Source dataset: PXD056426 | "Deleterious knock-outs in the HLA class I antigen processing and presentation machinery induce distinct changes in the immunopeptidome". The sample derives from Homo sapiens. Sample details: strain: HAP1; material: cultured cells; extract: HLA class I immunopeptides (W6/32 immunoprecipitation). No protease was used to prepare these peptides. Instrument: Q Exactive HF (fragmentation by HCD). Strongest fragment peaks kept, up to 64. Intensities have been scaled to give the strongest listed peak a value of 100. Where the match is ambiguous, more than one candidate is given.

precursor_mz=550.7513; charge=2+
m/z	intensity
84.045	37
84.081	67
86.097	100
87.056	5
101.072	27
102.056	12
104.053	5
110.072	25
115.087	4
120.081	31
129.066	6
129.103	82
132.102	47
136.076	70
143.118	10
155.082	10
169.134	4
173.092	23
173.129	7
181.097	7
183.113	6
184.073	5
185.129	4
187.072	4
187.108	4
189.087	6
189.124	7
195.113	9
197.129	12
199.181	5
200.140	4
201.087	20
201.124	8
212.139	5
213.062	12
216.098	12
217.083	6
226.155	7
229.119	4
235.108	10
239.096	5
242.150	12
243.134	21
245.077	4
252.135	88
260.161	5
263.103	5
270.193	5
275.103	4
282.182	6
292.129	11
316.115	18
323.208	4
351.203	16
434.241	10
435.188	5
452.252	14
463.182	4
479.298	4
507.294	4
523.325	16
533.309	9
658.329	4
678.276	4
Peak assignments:
  132.102 y1
  260.161 y2
  201.087 b2
  316.115 b3
  463.182 b4
  678.276 b6
  242.150 y2-H2O
  243.134 y2-NH3
  173.092 a2
  435.188 a4
  84.045 imm E-H2O
  86.097 imm L/I
  101.072 imm Q
  102.056 imm E
  120.081 imm F
  136.076 imm Y
Candidates, best first: {"AEDFSQYQL": "very strong, 99%"}
Theoretical neutral mass: 1099.4822 Da; Precursor mass error: +5.3 ppm; Explained intensity: 43%; Cleavages seen: 6 of 8; Precursor neutral mass: 1099.488 Da; Stretches of unproven order: A1-E2, S5-Q6